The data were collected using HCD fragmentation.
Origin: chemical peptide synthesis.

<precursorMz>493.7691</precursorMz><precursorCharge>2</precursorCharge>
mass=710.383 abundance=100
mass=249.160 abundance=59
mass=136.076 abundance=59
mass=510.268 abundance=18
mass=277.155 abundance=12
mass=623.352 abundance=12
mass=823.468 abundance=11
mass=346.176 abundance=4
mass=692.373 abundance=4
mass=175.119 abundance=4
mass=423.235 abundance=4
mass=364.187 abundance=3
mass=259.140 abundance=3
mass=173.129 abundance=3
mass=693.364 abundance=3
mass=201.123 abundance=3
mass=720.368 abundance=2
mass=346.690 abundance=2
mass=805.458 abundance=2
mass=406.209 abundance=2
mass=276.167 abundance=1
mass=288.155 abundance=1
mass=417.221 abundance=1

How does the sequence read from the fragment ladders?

A precursor at m/z 493.7691 with charge 2+ means a neutral mass of 985.524 Da.

Stepping through the y ions from the C-terminus, beginning from water plus a proton (19.018):
y1 175.119: +156.101 = R
y2 276.167: +101.048 = T
y3 423.235: +147.068 = F
y4 510.268: +87.033 = S
y5 623.352: +113.084 = L/I
y6 710.383: +87.031 = S
y7 823.468: +113.085 = L/I
Remaining mass between the last y ion and MH+: 163.06 = Y

Starting from a proton (1.007), the b series reads from the N-terminus:
b2 277.155: +276.148 = a gap, perhaps L/I + Y
b3 364.187: +87.032 = S

Matched peptide: YLSLSFTR. Calculated mass: 985.523 Da. Caveat: nothing in these steps tells L from I.

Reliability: firm
Marked peaks: 136.08 immonium Y | 173.13 LS-CO internal | 175.12 y1 | 201.12 LS internal | 249.16 a2 | 276.17 y2 | 277.16 b2 | 288.16 SLS internal | 346.18 b3-H2O | 346.69 y6-H2O^2 | 364.19 b3 | 406.21 y3-NH3 | 423.24 y3 | 510.27 y4 | 623.35 y5 | 692.37 y6-H2O | 693.36 b6-H2O | 710.38 y6 | 805.46 y7-H2O | 823.47 y7